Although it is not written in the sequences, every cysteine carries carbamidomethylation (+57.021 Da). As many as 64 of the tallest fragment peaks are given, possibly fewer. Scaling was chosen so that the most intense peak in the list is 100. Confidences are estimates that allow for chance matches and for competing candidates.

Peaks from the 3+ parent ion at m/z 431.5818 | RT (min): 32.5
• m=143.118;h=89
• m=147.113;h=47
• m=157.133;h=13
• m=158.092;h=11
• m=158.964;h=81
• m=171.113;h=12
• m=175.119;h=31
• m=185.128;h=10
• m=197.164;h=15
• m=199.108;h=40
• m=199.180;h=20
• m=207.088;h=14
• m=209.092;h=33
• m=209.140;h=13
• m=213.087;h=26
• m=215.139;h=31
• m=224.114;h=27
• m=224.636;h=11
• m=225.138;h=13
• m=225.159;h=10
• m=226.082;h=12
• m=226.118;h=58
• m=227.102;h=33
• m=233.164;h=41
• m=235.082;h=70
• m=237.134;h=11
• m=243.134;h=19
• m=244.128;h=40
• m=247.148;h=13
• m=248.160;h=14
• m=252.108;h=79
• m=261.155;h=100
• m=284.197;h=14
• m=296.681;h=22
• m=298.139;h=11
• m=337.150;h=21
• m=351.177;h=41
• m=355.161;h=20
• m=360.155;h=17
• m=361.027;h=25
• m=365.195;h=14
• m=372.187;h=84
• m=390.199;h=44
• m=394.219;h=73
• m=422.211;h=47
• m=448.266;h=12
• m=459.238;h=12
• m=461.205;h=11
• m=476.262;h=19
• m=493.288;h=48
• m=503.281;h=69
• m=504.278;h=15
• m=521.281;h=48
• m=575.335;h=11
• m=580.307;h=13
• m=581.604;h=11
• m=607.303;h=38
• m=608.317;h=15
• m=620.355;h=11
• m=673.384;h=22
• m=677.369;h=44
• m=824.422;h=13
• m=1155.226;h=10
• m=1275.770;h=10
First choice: GLNHVVGLIENK
Probability correct: 99%
Runners-up: none
Mods: none; Chemical formula: C57H97N17O17; Explained intensity: 44%; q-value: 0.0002; Species: Madurella mycetomatis; Observed mass: 1291.724 Da; Peptide ends: one end was not made by the enzyme
Interpreted peaks: [(261.155, "y2"), (143.118, "a2"), (372.187, "y3-H2O"), (394.219, "a4"), (503.281, "y4"), (521.281, "b5"), (493.288, "a5"), (147.113, "y1"), (422.211, "b4"), (390.199, "y3"), (677.369, "b7"), (351.177, "internal-NHV"), (244.128, "y2-NH3"), (673.384, "y6"), (284.197, "internal-GLI"), (365.195, "internal-LNH"), (171.113, "b2"), (620.355, "b6")]

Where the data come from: The sample was obtained from Madurella mycetomatis. Digestion protease: trypsin. The spectra come from Q Exactive, and fragmentation was by HCD.